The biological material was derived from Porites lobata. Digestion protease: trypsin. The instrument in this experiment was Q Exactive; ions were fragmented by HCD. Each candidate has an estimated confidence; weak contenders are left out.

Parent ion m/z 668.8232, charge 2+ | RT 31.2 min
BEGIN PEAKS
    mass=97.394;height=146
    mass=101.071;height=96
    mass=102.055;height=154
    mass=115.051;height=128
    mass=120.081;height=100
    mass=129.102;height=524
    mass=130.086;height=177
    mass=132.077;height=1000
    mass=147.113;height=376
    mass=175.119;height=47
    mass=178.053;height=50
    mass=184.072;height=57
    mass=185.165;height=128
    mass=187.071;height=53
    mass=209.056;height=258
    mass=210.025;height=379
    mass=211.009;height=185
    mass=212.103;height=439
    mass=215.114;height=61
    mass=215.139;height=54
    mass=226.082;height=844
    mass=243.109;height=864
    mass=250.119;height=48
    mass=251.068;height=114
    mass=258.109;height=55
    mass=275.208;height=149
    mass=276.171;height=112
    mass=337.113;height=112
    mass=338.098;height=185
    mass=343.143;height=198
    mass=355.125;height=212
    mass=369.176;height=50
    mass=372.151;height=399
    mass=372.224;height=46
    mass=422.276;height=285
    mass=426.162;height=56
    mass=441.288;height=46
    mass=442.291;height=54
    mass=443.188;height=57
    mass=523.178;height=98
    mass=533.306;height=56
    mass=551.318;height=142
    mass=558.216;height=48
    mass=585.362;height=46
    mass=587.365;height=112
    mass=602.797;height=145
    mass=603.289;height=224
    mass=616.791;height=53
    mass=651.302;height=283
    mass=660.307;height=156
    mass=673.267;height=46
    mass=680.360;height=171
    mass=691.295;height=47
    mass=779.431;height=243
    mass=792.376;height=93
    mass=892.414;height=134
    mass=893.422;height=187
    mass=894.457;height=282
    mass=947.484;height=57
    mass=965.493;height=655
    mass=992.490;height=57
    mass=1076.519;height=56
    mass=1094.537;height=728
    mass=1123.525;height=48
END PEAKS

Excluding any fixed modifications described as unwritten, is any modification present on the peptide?
The answer is no.

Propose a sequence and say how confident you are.
NQEADVEEFKK
Confidence: firm

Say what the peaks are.
147.113: y1+
275.208: y2+
422.276: y3+
551.318: y4+
680.360: y5+
779.431: y6+
894.457: y7+
965.493: y8+
1094.537: y9+
243.109: b2+
372.151: b3+
443.188: b4+
558.216: b5+
129.102: y1-H2O+
130.086: y1-NH3+
533.306: y4-H2O+
947.484: y8-H2O+
1076.519: y9-H2O+
602.797: y10-H2O++
603.289: y10-NH3++
226.082: b2-NH3+
355.125: b3-NH3+
426.162: b4-NH3+
215.114: a2+
660.307: precursor-NH3++
187.071: int. AD
258.109: int. QE
276.171: int. FK
101.071: imm. Q
102.055: imm. E
120.081: imm. F

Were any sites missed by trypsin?
Uncut after K10; total 1.

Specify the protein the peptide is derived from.
Uncharacterized protein (PLOB_00048033, A0ABN8N7H9), residues 614 to 624.

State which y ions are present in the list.
y1, y2, y3, y4, y5, y6, y7, y8 and y9.